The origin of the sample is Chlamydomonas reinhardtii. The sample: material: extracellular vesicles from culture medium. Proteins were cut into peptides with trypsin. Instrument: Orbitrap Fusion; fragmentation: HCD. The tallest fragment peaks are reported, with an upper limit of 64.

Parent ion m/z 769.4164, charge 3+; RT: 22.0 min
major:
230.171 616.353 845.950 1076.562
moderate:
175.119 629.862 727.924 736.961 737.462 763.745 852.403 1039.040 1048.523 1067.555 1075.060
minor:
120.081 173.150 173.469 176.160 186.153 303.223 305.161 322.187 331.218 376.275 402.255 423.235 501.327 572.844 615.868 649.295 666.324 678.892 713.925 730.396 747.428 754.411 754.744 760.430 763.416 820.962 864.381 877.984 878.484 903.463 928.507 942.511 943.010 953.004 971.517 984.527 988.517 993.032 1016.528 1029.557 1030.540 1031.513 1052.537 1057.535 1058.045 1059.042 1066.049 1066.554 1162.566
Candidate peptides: unassigned